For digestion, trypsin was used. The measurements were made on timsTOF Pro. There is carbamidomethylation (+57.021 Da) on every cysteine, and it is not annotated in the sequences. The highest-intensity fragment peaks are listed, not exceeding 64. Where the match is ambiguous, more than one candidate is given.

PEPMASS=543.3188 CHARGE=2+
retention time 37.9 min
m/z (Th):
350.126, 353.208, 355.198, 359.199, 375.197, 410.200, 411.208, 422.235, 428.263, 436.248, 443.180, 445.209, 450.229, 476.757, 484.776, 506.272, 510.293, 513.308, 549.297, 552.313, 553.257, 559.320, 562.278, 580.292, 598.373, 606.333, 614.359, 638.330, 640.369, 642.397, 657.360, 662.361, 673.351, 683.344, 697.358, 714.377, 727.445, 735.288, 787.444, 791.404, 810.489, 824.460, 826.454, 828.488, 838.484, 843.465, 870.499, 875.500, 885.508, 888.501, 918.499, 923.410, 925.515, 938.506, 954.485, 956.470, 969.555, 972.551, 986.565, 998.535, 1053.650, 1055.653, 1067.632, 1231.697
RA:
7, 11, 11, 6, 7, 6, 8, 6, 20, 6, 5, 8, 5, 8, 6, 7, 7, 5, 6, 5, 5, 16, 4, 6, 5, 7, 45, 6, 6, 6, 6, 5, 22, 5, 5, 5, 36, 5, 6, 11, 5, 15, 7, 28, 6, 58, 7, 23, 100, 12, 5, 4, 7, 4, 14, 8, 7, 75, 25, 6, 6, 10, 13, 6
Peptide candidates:
1. VTGTLSVPVGR (very strong, 99%)
Precursor mass error: -0.9 ppm
Share of listed intensity explained: 35%
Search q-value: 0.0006
Annotated peaks:
885.51: y9+
614.36: y6+
727.45: y7+
828.49: y8+
986.57: y10+
428.26: y4+
969.56: y10-NH3+
359.20: b4+
640.37: b7-H2O+
484.78: y10-H2O++
810.49: y8-H2O+